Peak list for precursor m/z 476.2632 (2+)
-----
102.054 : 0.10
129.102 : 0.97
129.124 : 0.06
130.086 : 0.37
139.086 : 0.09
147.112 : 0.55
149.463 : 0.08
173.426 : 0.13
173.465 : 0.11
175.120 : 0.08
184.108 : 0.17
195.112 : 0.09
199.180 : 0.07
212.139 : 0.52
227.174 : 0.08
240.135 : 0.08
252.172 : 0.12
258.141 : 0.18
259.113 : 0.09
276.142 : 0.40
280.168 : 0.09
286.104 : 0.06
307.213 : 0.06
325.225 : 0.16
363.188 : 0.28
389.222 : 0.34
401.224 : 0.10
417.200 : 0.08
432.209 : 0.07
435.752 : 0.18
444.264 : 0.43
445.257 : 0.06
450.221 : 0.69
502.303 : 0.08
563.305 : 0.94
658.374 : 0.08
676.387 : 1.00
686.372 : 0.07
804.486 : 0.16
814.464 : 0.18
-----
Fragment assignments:
147.112	y1+
363.188	y3+
450.221	y4+
563.305	y5+
676.387	y6+
804.486	y7+
276.142	b2+
389.222	b3+
502.303	b4+
129.102	y1-H2O+
130.086	y1-NH3+
258.141	y2-H2O+
432.209	y4-H2O+
658.374	y6-H2O+
212.139	b2-CH4SO+
259.113	b2-NH3+
325.225	b3-CH4SO+
444.264	parent-CH4SO++
199.180	int(II-CO)
227.174	int(II)
417.200	int(ISSE)
102.054	immonium E
Match: M[Oxidation]KIISSEK
Confidence: high
Runners-up: nothing close
PTMs: oxidation on M1 | Elemental formula: C40H74N10O14S | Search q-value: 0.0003 | Protein's organism: Fusobacterium nucleatum | Stretches of unproven order: S6-E7

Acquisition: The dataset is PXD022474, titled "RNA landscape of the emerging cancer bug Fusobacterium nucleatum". Organism: Fusobacterium nucleatum subsp. nucleatum ATCC 23726. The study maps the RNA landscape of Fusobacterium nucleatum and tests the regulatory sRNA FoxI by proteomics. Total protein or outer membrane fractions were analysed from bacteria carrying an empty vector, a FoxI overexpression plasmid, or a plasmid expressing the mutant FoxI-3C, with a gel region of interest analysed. Sample details: strain: ATCC 23726. Digestion of the proteins employed trypsin. The instrument was Orbitrap Fusion, and the fragmentation method was HCD.